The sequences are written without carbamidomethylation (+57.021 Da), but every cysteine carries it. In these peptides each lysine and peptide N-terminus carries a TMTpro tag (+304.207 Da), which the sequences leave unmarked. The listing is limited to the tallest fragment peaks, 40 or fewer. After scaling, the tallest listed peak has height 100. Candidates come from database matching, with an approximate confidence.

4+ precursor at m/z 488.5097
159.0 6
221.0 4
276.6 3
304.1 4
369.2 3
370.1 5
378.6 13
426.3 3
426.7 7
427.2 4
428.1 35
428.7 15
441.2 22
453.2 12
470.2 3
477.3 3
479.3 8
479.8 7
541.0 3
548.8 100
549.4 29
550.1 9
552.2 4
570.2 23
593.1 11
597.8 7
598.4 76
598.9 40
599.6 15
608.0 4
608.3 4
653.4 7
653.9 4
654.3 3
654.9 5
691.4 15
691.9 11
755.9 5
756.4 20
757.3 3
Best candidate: KDEDVWEHER - 99%
Mods: only the fixed ones; Theoretical neutral mass: 1950.0092 Da; Share of listed intensity explained: 64%; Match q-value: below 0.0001; Organism: Streptomyces formicae; Precursor neutral mass: 1950.010 Da
Labelled peaks: immonium W (159.0); y2 (304.1); y5++ (378.6); b2++ (426.7); y6++ (428.1); y3 (441.2); b4++ (548.8); b8+++ or y8++ (550.1); y4-H2O (552.2); y4 (570.2); b9+++ (593.1); b5++ (598.4); y9++ (608.0); b6++ (691.4); b7++ (755.9); y5 (756.4); y5 iso1 (757.3)

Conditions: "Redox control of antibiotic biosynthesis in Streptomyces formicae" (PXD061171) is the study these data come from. Sample from Streptomyces formicae. The sample: material: whole-cell biomass; medium: SFM agar; time: 5 days growth. Enzyme: trypsin. MS/MS on Orbitrap Eclipse, fragmentation by CID. Fragment masses are of low resolution, good to about 0.5 m/z.